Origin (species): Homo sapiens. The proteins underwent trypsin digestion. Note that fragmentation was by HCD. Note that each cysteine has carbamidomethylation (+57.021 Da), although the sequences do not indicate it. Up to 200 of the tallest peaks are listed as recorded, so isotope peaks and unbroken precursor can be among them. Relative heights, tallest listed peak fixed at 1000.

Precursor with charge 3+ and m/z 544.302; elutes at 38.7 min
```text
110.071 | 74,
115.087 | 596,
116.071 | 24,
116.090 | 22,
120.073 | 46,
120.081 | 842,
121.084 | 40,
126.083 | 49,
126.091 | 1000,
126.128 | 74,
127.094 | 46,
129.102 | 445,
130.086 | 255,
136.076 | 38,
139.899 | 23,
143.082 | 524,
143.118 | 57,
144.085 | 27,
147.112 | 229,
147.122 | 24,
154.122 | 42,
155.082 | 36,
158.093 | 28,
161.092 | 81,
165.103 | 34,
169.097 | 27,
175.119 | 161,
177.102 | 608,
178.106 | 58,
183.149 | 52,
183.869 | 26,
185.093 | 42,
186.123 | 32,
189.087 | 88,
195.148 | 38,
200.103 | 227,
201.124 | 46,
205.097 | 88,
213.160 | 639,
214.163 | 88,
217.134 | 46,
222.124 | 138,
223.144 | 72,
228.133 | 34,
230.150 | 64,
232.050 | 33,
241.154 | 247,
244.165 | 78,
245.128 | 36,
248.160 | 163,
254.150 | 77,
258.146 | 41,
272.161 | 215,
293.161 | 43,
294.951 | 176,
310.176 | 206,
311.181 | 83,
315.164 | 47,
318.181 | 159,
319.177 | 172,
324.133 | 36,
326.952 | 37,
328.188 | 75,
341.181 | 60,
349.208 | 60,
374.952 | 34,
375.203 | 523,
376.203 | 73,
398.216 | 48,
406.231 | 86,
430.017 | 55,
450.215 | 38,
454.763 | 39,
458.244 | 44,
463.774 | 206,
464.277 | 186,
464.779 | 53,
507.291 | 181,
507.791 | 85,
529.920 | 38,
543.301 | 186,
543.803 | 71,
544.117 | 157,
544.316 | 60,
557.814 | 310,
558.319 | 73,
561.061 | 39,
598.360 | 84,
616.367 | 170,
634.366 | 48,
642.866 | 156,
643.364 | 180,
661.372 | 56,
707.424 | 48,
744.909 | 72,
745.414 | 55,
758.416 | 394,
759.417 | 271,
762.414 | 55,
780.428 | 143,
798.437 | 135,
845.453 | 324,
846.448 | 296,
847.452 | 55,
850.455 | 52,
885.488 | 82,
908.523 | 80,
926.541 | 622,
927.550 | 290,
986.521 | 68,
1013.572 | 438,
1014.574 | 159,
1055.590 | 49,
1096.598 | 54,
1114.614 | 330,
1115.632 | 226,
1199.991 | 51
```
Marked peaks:
y1: 147.112
y2: 248.160
y3: 349.208
y4: 406.231
y6: 616.367
y9: 926.541
y9^2: 463.774
y10: 1013.572
y10^2: 507.291
y11: 1114.614
y11^2: 557.814
y12^2: 642.866
y14^2: 744.909
y15^2: 780.428
b2: 143.082
b3: 200.103
y1-H2O: 129.102
y1-NH3: 130.086
y2-H2O: 230.150
y2-NH3^2: 116.071
y6-H2O: 598.360
y9-H2O: 908.523
a2: 115.087
internal PG: 155.082
internal TS-CO: 161.092
internal GF-CO: 177.102
internal SP: 185.093
internal TS: 189.087
internal GF: 205.097
internal K[+42.0106]T-CO: 244.165
internal K[+42.0106]T-H2O: 254.150
internal K[+42.0106]T: 272.161
internal PGR: 311.181
internal FK[+42.0106]: 318.181
internal GFK[+42.0106]: 375.203
internal SPGR: 398.216
imm. F: 120.081
imm. K(ac)-NH3: 126.091
imm. K(ac): 143.118
a2 M+1: 116.090
imm. F M+1: 121.084
imm. K(ac)-NH3 M+1: 127.094
b2 M+1: 144.085
internal GF-CO M+1: 178.106
internal GFK[+42.0106] M+1: 376.203
y9^2 M+1: 464.277
y9^2 M+2: 464.779
y10^2 M+1: 507.791
y11^2 M+1: 558.319
y12^2 M+1: 643.364
y14^2 M+1: 745.414
y9 M+1: 927.550
y10 M+1: 1014.574
Potential peptides:
#1 AAGFK[+42.0106]TSPGRPLGTTK, probability 98%
PTMs: acetylation on K5
Calculated monoisotopic mass: 1629.8839 Da
Explained intensity: 64%
Bonds covered: 12 of 15